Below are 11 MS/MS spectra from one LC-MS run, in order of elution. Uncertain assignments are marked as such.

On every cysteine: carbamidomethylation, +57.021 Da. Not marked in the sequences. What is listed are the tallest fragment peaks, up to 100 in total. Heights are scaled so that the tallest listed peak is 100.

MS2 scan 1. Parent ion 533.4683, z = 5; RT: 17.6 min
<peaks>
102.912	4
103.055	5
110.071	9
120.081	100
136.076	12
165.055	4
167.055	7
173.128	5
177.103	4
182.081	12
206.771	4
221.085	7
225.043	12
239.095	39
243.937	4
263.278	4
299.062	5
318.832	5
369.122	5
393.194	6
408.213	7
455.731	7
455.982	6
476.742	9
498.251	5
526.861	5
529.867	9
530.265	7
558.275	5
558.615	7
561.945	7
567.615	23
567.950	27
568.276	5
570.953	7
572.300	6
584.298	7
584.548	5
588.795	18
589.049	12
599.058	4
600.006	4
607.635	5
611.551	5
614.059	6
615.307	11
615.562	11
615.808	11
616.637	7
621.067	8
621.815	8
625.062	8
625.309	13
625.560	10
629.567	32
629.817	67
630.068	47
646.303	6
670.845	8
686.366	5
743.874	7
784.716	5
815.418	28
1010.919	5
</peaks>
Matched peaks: 182.08 y1, 815.42 y7, 408.21 y7++, 476.74 y8++, 588.80 y10++, 646.30 y11++, 686.37 b14++, 743.87 b15++, 570.95 b17+++, 616.64 b18+++, 177.10 a2, 529.87 precursor-NH3^5, 110.07 imm. H, 120.08 imm. F, 136.08 imm. Y
Peptide candidates:
1. FGGDRGAPKRGSGKDSHHPARTAHY via the M+1 peak (prob. 60%)
2. something unlisted (prob. 40%)

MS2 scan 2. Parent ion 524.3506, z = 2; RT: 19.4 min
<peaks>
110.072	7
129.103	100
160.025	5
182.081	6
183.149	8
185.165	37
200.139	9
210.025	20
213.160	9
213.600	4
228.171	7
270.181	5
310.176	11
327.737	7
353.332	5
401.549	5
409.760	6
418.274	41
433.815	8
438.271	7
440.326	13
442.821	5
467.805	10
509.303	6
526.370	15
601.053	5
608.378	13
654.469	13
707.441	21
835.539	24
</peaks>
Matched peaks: 182.08 y1, 310.18 y2, 438.27 y3, 509.30 y4, 608.38 y5, 707.44 y6, 835.54 y7, 418.27 y7++, 467.81 y8++, 213.16 b2, 440.33 b4, 433.82 b8++, 409.76 y7-NH3++, 185.17 a2, 200.14 internal AK, 228.17 internal VK, 270.18 internal VVA
Peptide candidates:
1. IVKVVAKKY (prob. 99%)
Modified residues: none; Elemental formula: C51H90N12O11; Backbone bonds with an ion: 8 of 8; Species: Homo sapiens; Termini: one end was not made by the enzyme

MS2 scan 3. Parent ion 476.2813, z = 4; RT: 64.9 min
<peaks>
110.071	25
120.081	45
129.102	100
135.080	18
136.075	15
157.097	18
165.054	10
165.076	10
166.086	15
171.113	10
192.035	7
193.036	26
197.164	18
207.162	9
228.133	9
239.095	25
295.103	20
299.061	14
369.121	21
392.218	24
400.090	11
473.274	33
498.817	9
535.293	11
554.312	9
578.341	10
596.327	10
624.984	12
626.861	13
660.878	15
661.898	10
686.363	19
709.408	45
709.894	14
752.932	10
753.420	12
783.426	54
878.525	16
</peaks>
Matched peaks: 166.09 y1, 686.36 y6, 783.43 y7, 392.22 y7++, 660.88 y12++, 709.41 y13++, 473.27 y13+++, 752.93 y14++, 554.31 y16+++, 110.07 imm. H, 120.08 imm. F
Peptide candidates:
1. KIGVSPPAKQLPGGRIHF (prob. 90%)
Modified residues: none; Elemental formula: C88H144N26O21; Backbone bonds with an ion: 7 of 17; Species: Homo sapiens; Termini: one end was not made by the enzyme

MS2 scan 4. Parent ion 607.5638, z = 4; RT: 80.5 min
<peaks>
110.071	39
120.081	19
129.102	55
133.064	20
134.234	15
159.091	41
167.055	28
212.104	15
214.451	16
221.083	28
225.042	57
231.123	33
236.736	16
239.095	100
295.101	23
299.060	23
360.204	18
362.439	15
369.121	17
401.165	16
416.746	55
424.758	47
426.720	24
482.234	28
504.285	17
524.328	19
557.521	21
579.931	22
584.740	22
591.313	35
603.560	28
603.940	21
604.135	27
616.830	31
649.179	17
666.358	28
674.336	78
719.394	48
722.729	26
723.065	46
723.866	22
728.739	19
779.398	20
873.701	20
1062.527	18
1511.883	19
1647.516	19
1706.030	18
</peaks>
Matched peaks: 591.31 y5, 719.39 y6, 360.20 y6++, 416.75 y7++, 1062.53 y9, 616.83 y11++, 674.34 y12++, 723.87 y13++, 666.36 b6, 426.72 b7++, 779.40 y14-NH3++, 482.23 b8-NH3++, 401.17 internal N(deam)GLD, 110.07 imm. H, 159.09 imm. W
Peptide candidates:
1. TGIKHEWQVN(deam)GLDDIKDRSTL via the M+1 peak (prob. 90%)
Modified residues: deamidation on N10; Elemental formula: C105H168N30O36; Backbone bonds with an ion: 9 of 20; Species: Homo sapiens

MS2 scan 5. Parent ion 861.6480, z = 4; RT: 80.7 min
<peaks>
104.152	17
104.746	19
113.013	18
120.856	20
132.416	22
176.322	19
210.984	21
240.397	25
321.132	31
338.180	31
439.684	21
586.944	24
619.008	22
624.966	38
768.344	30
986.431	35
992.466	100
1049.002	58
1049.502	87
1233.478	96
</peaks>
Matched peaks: 338.18 y2, 768.34 y6, 986.43 y8, 1233.48 y10, 992.47 b19++, 1049.00 b20++, 1049.50 b20++ isotope
Peptide candidates:
1. AGKGHTNQVSRMTVDESGQLISCSMDDTVRY via the M+1 peak (prob. 60%)
2. something unlisted (prob. 40%)

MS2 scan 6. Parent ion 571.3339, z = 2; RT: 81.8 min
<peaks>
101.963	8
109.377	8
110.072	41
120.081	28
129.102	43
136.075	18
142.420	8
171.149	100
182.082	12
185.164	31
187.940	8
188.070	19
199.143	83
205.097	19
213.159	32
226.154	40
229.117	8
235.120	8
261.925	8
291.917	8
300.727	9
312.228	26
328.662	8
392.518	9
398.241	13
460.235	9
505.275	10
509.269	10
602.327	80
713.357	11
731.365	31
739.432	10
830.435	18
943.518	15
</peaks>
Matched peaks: 205.10 y1, 505.28 y4, 602.33 y5, 731.37 y6, 830.44 y7, 943.52 y8, 199.14 b2, 312.23 b3, 713.36 y6-H2O, 171.15 a2, 185.16 internal VL-CO, 213.16 internal VL, 226.15 internal PK, 229.12 internal VE, 398.24 internal PKTA
Peptide candidates:
1. VVLVEPKTAW (prob. 99%)
Modified residues: none; Elemental formula: C55H88N12O14; Backbone bonds with an ion: 6 of 9; Species: Homo sapiens; Termini: one end was not made by the enzyme

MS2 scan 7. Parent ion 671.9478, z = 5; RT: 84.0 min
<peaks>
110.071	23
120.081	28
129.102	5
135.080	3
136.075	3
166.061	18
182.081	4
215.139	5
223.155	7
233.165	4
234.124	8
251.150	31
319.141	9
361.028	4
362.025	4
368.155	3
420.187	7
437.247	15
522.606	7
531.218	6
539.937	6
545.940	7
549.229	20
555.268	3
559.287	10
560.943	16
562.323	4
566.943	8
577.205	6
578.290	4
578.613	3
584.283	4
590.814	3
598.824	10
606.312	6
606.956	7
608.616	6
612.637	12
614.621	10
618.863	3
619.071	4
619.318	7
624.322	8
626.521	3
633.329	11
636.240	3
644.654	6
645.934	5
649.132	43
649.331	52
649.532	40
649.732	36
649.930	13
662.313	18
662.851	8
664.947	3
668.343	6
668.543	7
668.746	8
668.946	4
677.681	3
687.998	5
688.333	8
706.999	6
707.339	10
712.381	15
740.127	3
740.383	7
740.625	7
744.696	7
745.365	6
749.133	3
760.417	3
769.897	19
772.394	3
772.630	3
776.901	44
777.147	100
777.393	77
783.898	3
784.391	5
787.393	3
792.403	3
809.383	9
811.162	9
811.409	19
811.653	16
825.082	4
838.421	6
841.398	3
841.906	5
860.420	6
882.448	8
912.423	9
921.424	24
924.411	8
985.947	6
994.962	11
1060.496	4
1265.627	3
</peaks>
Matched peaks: 437.25 y8++, 598.82 y11++, 662.85 y12++, 712.38 y13++, 769.90 y14++, 838.42 y15++, 559.29 y15+++, 612.64 y16+++, 688.00 y18+++, 707.00 y19+++, 744.70 y20+++, 787.39 y21+++, 825.08 y22+++, 649.13 y28^5, 251.15 b2, 882.45 b7, 562.32 b9++, 618.86 b10++, 760.42 b13++, 606.31 b15+++, 644.65 b16+++, 677.68 b17+++, 223.16 a2, 668.34 precursor-NH3^5, 110.07 imm. H, 120.08 imm. F, 649.33 y28^5 isotope, 649.53 y28^5 2nd isotope, 649.73 y28^5 3rd isotope, 668.54 precursor-NH3^5 isotope, 668.75 precursor-NH3^5 2nd isotope, 668.95 precursor-NH3^5 3rd isotope, 688.33 y18+++ isotope, 707.34 y19+++ isotope
Peptide candidates:
1. IHFNVRDIKIGPECHDVQPPEGRSRDGLL via the M+1 peak (prob. 90%)
Modified residues: only the fixed ones; Elemental formula: C145H232N46O44S; Backbone bonds with an ion: 14 of 28; Species: Homo sapiens

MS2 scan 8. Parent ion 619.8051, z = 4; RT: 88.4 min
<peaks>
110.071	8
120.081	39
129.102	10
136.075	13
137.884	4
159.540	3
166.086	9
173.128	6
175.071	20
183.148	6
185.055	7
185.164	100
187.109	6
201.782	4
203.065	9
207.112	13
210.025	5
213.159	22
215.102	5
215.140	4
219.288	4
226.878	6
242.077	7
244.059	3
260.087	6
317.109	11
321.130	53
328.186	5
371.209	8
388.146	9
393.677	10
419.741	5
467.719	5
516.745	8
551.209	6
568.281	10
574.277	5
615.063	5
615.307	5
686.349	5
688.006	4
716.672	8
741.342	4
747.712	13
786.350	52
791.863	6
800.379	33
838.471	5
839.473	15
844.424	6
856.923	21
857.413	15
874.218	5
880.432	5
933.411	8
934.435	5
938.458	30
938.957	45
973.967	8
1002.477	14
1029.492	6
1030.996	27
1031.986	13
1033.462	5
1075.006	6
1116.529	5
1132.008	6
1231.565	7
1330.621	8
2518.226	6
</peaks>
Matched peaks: 166.09 y1, 574.28 y4, 786.35 y6, 393.68 y6++, 933.41 y7, 516.75 y8++, 800.38 y13++, 856.92 y14++, 938.46 y15++, 973.97 y16++, 1002.48 y17++, 1031.00 y18++, 716.67 y19+++, 1132.01 y20++, 213.16 b2, 328.19 b3, 791.86 y13-NH3++, 185.16 a2, 615.06 precursor-H2O++++, 615.31 precursor-NH3++++, 175.07 internal DS-CO, 185.06 internal DS-H2O, 203.07 internal DS, 215.10 internal VD, 242.08 internal DSG-H2O, 260.09 internal DSG, 317.11 internal DSGG, 568.28 internal PRQAD, 110.07 imm. H, 120.08 imm. F, 136.08 imm. Y, 938.96 y15++ isotope
Peptide candidates:
1. LVDSGGAYLPRQADVFPDRDHF via the M+1 peak (prob. 99%)
Modified residues: none; Elemental formula: C111H163N31O34; Backbone bonds with an ion: 13 of 21; Species: Homo sapiens

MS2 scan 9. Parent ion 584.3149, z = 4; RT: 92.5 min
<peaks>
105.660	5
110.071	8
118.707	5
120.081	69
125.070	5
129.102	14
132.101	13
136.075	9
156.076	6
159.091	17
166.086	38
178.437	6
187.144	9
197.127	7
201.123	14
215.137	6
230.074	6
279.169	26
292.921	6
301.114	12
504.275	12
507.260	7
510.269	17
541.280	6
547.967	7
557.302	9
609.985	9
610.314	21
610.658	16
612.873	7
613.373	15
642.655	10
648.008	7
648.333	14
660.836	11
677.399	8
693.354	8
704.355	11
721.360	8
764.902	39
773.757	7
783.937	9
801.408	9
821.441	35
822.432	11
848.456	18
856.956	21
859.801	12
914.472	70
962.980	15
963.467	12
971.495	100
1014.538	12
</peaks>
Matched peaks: 166.09 y1, 279.17 y2, 764.90 b13++, 510.27 b13+++, 821.44 b14++, 547.97 b14+++, 856.96 b15++, 914.47 b16++, 609.99 b16+++, 971.50 b17++, 648.01 b17+++, 848.46 b15-NH3++, 962.98 b17-NH3++, 187.14 internal TI-CO, 197.13 internal TI-H2O, 215.14 internal TI, 230.07 internal DN, 301.11 internal ADN, 120.08 imm. F, 610.31 b16+++ isotope
Peptide candidates:
1. MDKNNVRRQATTIIADNIIF via the M+1 peak (prob. 90%)
Modified residues: none; Elemental formula: C100H169N31O31S; Backbone bonds with an ion: 7 of 19; Species: Homo sapiens

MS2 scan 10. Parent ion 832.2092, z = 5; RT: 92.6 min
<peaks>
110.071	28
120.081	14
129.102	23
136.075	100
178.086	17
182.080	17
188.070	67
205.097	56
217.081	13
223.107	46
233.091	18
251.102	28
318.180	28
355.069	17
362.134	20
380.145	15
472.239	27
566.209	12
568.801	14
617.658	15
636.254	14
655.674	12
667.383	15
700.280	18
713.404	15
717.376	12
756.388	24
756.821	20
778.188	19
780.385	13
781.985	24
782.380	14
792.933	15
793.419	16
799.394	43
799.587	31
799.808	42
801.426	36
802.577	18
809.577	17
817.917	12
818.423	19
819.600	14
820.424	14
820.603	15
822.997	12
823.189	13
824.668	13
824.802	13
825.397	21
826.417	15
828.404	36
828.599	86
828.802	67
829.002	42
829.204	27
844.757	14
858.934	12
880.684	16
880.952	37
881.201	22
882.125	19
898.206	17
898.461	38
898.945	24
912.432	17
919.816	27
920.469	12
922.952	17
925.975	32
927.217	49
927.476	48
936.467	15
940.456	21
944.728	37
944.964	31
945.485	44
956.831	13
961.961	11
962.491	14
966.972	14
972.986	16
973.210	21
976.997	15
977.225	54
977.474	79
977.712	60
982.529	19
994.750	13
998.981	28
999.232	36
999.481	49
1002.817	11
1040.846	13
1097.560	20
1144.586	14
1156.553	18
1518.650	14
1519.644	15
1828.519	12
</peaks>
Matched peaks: 472.24 y4, 667.38 y11++, 793.42 y13++, 925.98 y15++, 617.66 y15+++, 982.53 y16++, 1144.59 y28+++, 251.10 b2, 380.15 b3, 566.21 b5, 636.25 b11++, 700.28 b12++, 756.82 b13++, 233.09 b2-H2O, 362.13 b3-H2O, 223.11 a2, 828.40 precursor-NH3^5, 110.07 imm. H, 136.08 imm. Y, 828.60 precursor-NH3^5 isotope, 828.80 precursor-NH3^5 2nd isotope, 829.00 precursor-NH3^5 3rd isotope
Peptide candidates:
1. YSEADASHCIHQILESVNHIHQHDIVHRDLKPENL via the M+2 peak (prob. 80%)
2. YSEADASHCIHQILESVN(deam)HIHQHDIVHRDLKPENL via the M+1 peak (prob. 10%)
Species: Homo sapiens

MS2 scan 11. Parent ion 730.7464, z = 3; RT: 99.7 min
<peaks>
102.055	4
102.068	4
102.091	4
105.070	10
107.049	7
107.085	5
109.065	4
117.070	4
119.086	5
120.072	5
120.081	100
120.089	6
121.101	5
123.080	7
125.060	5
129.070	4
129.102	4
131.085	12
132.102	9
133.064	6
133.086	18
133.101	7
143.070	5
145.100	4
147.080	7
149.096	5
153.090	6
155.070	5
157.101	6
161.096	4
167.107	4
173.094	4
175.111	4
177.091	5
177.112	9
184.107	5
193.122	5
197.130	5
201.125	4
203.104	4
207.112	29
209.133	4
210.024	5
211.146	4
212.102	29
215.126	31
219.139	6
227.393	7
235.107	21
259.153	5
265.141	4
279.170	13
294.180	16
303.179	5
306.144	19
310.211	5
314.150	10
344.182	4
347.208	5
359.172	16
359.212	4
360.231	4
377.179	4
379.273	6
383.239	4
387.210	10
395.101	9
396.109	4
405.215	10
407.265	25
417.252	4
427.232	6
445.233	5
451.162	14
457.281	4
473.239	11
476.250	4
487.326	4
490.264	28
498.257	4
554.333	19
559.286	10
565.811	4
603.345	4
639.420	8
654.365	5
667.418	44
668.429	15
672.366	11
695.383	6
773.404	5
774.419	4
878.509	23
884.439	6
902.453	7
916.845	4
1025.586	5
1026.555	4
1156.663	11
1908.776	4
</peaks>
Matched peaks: 132.10 y1, 279.17 y2, 490.26 y4, 603.35 y5, 1156.66 y10, 235.11 b2, 306.14 b3, 405.22 b4, 476.25 b5, 473.24 y4-NH3, 559.29 b6-H2O, 672.37 b7-H2O, 902.45 b9-H2O, 207.11 a2, 294.18 internal PPV, 310.21 internal PVI, 344.18 internal ITE, 359.17 internal PNF, 407.27 internal IPPV, 457.28 internal PVIF, 554.33 internal PPVIF, 667.42 internal PPVIFL, 102.06 imm. E, 120.08 imm. F
Peptide candidates:
1. SFAVATITEIPPVIFLPNFL via the M+1 peak (prob. 90%)
Modified residues: none; Elemental formula: C108H165N21O27; Backbone bonds with an ion: 9 of 19; Species: Homo sapiens

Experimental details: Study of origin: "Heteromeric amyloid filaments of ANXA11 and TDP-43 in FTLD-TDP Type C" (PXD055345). The sample comes from Homo sapiens. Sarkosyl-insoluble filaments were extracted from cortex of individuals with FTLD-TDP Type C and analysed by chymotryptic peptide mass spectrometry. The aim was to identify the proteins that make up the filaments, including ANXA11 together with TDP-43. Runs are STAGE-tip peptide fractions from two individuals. Sample conditions: material: prefrontal cortex, sarkosyl-insoluble filament extract; clinical group: FTLD-TDP type C; extract: sarkosyl-insoluble, chymotrypsin digest; fraction: 5. Digestion was done with chymotrypsin. Measured on Q Exactive Plus (HCD).